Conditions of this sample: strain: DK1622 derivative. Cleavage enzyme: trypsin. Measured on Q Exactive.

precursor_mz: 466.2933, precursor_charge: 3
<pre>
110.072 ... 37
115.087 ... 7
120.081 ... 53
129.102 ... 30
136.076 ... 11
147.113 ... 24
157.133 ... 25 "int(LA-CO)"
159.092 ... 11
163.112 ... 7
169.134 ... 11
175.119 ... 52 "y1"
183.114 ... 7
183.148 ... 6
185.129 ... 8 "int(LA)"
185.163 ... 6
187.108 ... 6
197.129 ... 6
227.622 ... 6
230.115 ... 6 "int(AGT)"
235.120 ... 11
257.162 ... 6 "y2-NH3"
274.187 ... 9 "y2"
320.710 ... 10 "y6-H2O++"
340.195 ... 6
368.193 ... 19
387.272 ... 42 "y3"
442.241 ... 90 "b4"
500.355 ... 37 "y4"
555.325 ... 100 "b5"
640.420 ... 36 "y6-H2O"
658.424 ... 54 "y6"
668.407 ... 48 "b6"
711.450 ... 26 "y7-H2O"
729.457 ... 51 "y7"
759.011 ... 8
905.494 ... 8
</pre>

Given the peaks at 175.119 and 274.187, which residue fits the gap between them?
Gap: 99.068 | Match: valine (V) | Residue mass: 99.068

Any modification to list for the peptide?
No, none.

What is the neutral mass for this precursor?
With 1.00728 as the proton mass, (m/z − 1.00728) × 3 = 1395.858 Da.

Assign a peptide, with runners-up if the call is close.
RLGDLLAGTLLVR
Probability: 99%

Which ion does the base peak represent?
mz=555.325; ion=b5; description=the first 5 residues (RLGDL), charge 1+

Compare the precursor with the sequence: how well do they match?
m/z calculated: 466.2927. Resulting error: +1.3 ppm.

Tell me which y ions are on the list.
y1, y2, y3, y4, y6 and y7.

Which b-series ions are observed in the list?
b4, b5 and b6.